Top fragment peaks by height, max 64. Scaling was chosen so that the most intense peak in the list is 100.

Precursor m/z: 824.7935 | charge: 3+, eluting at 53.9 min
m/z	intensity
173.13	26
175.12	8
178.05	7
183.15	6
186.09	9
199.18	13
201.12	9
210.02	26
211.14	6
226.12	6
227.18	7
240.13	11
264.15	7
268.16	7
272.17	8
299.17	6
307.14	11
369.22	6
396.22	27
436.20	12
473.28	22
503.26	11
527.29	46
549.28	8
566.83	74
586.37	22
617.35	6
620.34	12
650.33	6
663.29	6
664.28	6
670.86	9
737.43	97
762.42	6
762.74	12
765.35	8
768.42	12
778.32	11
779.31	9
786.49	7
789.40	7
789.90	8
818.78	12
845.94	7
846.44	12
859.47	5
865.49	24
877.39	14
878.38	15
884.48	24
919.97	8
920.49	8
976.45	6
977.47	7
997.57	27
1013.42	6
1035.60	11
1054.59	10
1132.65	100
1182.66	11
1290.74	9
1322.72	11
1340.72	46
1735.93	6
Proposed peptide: KLQGQESILGQGTPGLQPLPGTPR (prob. 99%)
PTMs: none
Bond coverage: 12 of 23
Source protein: Zinc finger protein 268 (ZNF268, Q14587)
Position in protein: 27-50
Taxon: Homo sapiens
Precursor neutral mass: 2471.359 Da
What each peak is: 173.13 = int. SI-CO; 175.12 = y1+; 183.15 = int. PL-CO; 186.09 = int. QG; 199.18 = int. IL-CO; 201.12 = int. SI; 211.14 = int. PL; 226.12 = int. QP; 227.18 = int. IL; 264.15 = y5++; 268.16 = int. PGL; 272.17 = y2+; 299.17 = int. LQG; 369.22 = y7++; 396.22 = int. PGLQ; 527.29 = y5+; 566.83 = y11++; 617.35 = y12++; 620.34 = b12++; 670.86 = b13++; 737.43 = y7+; 818.78 = precursor-H2O+++; 859.47 = b17-H2O++; 865.49 = y8+; 884.48 = b8+; 997.57 = b9+; 1035.60 = y10+; 1054.59 = b10+; 1132.65 = y11+; 1182.66 = b11+; 1322.72 = b13-H2O+; 1340.72 = b13+; 1735.93 = b17+

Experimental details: The sample is from Homo sapiens. The sample: strain: HEK293T; material: cells; genotype: FLAG-KAP1 overexpression. The sample was digested using trypsin. Instrument: Q Exactive (fragmentation by HCD).